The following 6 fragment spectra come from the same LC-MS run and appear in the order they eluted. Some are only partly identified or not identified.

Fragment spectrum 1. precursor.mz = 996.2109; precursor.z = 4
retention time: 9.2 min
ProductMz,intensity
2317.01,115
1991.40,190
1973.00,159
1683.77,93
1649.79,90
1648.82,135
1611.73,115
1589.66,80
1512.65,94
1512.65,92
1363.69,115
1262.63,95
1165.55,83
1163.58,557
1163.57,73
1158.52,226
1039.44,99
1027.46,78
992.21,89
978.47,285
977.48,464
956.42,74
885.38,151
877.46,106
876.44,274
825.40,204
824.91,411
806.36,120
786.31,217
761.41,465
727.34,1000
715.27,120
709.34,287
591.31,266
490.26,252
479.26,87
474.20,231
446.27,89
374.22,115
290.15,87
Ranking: {"M(ox)TPQPGVPAEEC(cam)GAAVAAESSTGTW(ox)TTVWTDGLTSLDR": "doubtful"}
Observed mass: 3980.814 Da
Assigned peaks: 727.34 = b7+; 761.41 = y7+; 977.48 = y9+; 824.91 = y14-H2O++; 709.34 = b7-H2O+; 876.44 = y8+; 591.31 = y5+; 490.26 = y4+; 474.20 = b4+; 825.40 = y14-NH3++; 1991.40 = prec++; 1648.82 = y14-H2O+; 1611.73 = b16+; 1363.69 = y12+; 1262.63 = y11+; 1512.65 = b15+; 1649.79 = y14-NH3+; 479.26 = internal-PQPGV; 290.15 = y2+; 1163.57 = y10+

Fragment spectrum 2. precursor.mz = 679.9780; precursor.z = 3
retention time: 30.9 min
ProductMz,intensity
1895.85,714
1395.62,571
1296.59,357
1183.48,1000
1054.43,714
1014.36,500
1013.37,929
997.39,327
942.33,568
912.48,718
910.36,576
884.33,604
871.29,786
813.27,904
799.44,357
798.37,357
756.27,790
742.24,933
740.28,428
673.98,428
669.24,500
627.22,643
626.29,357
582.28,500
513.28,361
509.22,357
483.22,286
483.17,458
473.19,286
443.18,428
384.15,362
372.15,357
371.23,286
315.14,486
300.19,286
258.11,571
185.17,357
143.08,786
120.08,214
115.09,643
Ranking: {"AADGQTVVIGLAADSGC(gsh)GK": "fairly confident"}
Elemental formula: C81H136N24O33S2
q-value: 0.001
Observed mass: 2036.912 Da
Assigned peaks: 1183.48 = y10+; 1013.37 = y8+; 756.27 = y5+; 871.29 = y6+; 912.48 = b10+; 1895.85 = y17+; 115.09 = a2+; 258.11 = b3+; 1395.62 = y12+; 942.33 = y7+; 669.24 = y4+; 443.18 = b5+; 673.98 = prec-H2O+++; 372.15 = internal-ADGQ; 798.37 = y14++; 300.19 = internal-TVV

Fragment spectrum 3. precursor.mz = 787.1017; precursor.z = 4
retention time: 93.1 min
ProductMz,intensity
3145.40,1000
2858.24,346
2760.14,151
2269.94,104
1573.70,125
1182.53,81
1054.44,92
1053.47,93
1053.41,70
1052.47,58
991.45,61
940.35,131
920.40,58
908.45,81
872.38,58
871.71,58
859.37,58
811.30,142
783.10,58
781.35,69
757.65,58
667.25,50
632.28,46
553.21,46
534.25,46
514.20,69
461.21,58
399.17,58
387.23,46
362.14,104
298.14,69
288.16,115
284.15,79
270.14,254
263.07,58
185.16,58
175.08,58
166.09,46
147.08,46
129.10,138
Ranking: {"SSIVM(ox)DVKPWDDETDMVKLEEC(gsh)VR": "doubtful", "SSIVMDVKPWDDETDM(ox)VKLEEC(gsh)VR": "doubtful"}
These differ only in where the modification sits.
Observed mass: 3144.378 Da
Assigned peaks, assuming the first: 3145.40 = prec+; 2858.24 = y21+; 270.14 = b3-H2O+; 940.35 = y5+; 288.16 = b3+; 362.14 = internal-VM(ox)D; 2269.94 = y16+; 859.37 = b15-NH3++; 399.17 = internal-PWD; 461.21 = internal-VM(ox)DV; 920.40 = y20+++; 387.23 = b4+

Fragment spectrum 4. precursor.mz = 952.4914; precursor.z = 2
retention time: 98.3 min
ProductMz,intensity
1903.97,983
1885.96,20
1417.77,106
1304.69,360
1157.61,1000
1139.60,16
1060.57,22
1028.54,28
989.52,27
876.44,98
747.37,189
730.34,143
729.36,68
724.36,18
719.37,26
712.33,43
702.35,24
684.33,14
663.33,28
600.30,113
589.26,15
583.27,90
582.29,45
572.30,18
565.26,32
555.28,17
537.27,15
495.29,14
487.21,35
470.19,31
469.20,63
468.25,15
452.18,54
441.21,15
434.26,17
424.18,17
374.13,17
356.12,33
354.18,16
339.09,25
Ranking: {"DNGSLLFPAINVNDSVTK": "confident"}
Elemental formula: C83H134N22O29
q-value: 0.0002
Observed mass: 1902.968 Da
Cleavage: one end was not made by the enzyme
Assigned peaks: 1157.61 = y11+; 1903.97 = prec+; 1304.69 = y12+; 747.37 = b7+; 730.34 = b7-NH3+; 600.30 = b6+; 1417.77 = y13+; 876.44 = y8+; 583.27 = b6-NH3+; 729.36 = b7-H2O+; 469.20 = b5-H2O+; 582.29 = b6-H2O+; 487.21 = b5+; 356.12 = b4-H2O+; 470.19 = b5-NH3+; 663.33 = y6+; 1028.54 = b10+; 989.52 = y9+; 719.37 = a7+; 1060.57 = y10+; 572.30 = a6+; 434.26 = y4+; 374.13 = b4+; 1139.60 = y11-H2O+; 495.29 = internal-PAINV

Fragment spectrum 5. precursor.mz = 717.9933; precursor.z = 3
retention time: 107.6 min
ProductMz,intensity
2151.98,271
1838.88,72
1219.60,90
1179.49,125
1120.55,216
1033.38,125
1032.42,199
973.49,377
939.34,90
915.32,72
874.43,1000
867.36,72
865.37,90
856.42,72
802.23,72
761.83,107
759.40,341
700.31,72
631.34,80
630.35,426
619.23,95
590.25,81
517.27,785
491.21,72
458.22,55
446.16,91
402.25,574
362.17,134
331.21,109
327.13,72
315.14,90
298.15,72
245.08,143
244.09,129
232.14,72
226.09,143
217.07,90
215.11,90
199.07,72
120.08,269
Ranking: {"ENAPC(gsh)IVFVDEIDAVGR": "fairly confident"}
Elemental formula: C90H142N24O33S2
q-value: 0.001
Observed mass: 2150.958 Da
Assigned peaks: 874.43 = y8+; 517.27 = y5+; 402.25 = y4+; 630.35 = y6+; 973.49 = y9+; 759.40 = y7+; 120.08 = imm. F; 1120.55 = y10+; 1032.42 = b7+; 362.17 = internal-FVD; 244.09 = b2+; 1179.49 = b8+; 331.21 = y3+; 215.11 = y2-NH3+; 315.14 = b3+; 232.14 = y2+; 856.42 = y8-H2O+; 915.32 = b6-H2O+

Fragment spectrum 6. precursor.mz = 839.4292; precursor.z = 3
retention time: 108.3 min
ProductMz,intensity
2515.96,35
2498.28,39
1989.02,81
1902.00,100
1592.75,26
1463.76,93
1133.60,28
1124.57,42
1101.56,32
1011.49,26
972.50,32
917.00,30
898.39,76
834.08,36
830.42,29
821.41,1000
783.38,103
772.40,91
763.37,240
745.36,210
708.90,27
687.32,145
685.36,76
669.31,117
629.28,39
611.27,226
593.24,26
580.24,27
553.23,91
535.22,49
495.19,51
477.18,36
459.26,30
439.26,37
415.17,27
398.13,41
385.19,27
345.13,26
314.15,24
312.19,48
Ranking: {"QDNGLSPIVEPEILLDGEHGIDR": "fairly confident"}
Elemental formula: C108H174N30O39
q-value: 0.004
Observed mass: 2515.266 Da
Cleavage: one end was not made by the enzyme
Assigned peaks: 783.38 = y7+; 1902.00 = y17+; 1463.76 = y13+; 1989.02 = y18+; 898.39 = y8+; 1124.57 = y10+; 398.13 = b4-NH3+; 1011.49 = y9+

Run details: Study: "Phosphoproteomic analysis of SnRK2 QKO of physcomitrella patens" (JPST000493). Phosphopeptide analysis by LC-MS/MS on a TripleTOF 5600; identification with Mascot and label-free quantification with Skyline. The sample: organism: Physcomitrella patens. The digestion used trypsin. Data acquired on TripleTOF 5600.